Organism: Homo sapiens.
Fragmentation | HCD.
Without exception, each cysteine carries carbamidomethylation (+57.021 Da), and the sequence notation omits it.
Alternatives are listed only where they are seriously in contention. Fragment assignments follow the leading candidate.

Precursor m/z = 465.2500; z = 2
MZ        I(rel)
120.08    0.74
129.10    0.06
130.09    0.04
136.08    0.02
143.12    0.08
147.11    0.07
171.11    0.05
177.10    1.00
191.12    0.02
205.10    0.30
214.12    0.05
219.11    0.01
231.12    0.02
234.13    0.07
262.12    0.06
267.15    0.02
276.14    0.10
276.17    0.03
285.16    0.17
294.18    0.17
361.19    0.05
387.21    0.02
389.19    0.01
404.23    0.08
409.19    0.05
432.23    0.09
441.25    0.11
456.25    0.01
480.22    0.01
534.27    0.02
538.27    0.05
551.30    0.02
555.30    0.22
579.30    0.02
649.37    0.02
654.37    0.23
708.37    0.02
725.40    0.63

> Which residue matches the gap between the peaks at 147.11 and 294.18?
The spacing comes out at 147.07. That corresponds to phenylalanine (F), residue mass 147.07.

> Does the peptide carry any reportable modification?
No modification to report.

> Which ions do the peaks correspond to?
| m/z | ion |
|---|---|
| 147.11 | y1 |
| 294.18 | y2 |
| 441.25 | y3 |
| 555.30 | y4 |
| 654.37 | y5 |
| 725.40 | y6 |
| 205.10 | b2 |
| 276.14 | b3 |
| 129.10 | y1-18 |
| 130.09 | y1-17 |
| 276.17 | y2-18 |
| 538.27 | y4-17 |
| 708.37 | y6-17 |
| 177.10 | a2 |
| 456.25 | p-18^2+ |
| 143.12 | int(AV-28) |
| 171.11 | int(AV) |
| 191.12 | int(FA-28) |
| 214.12 | int(VN) |
| 219.11 | int(FA) |
| 234.13 | int(NF-28) |
| 262.12 | int(NF) |
| 285.16 | int(AVN) |
| 361.19 | int(VNF) |
| 409.19 | int(NFF) |
| 432.23 | int(FAVN) |
| 120.08 | immonium F |

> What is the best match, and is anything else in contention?
GFAVNFFK
Confidence: 99%

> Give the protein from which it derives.
Bone morphogenetic protein 1 (BMP1, P13497), residues 539 to 546.

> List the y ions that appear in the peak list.
y1, y2, y3, y4, y5 and y6.